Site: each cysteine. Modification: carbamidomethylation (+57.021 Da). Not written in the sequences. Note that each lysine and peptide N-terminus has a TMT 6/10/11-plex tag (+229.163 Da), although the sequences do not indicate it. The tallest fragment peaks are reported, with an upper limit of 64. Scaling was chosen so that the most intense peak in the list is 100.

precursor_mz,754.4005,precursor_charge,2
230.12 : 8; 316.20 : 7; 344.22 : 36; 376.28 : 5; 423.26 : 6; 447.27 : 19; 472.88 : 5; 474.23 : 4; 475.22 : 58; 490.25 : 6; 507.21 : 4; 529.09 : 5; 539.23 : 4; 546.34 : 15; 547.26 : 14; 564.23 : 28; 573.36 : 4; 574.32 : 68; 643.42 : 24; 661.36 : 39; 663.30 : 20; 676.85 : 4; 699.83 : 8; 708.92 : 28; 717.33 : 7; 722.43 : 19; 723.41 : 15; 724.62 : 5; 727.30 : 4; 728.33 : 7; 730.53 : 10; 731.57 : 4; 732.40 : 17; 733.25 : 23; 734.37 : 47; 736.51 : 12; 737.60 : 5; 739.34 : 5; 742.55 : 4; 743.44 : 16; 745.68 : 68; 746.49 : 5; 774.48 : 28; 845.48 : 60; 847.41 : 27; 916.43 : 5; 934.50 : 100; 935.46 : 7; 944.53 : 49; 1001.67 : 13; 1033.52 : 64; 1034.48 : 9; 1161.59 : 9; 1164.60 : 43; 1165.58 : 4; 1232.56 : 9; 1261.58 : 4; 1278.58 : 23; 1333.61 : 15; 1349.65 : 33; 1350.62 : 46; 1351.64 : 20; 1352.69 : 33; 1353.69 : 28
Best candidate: NMVSIAVGCATR
Certainty: very high, 99%
Chemical formula: C59[13C]4H111N18[15N]O19S2 | Calculated monoisotopic mass: 1506.7850 Da | Intensity explained: 67% | Bonds covered: 11 of 11 | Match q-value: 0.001 | From protein: Transketolase (TKT, P29401) | Protein positions: 368-379 | Cleavage: one end was not made by the enzyme | Order not shown by the fragments: none
Peak assignments:
934.50,y9
745.68,p-H2O^2
574.32,b3
1033.52,y10
845.48,b6
475.22,b2
944.53,b7
734.37,y7
1164.60,y11
661.36,b4
344.22,b1
564.23,y5
774.48,b5
847.41,y8
643.42,b4-H2O
663.30,y6
447.27,a2
546.34,a3
1333.61,b11
1001.67,b8
1034.48,y10 M+1
1232.56,b10
1161.59,b9
935.46,y9 M+1
316.20,a1
717.33,y7-NH3
490.25,y4-NH3
916.43,y9-H2O
1165.58,y11 M+1
507.21,y4

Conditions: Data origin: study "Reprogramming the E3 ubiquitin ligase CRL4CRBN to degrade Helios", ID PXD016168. Biological source: Homo sapiens. The digestion used trypsin. Instrument and fragmentation method: Orbitrap Fusion Lumos, CID. Fragments were measured at unit resolution, so match them within 0.5 m/z.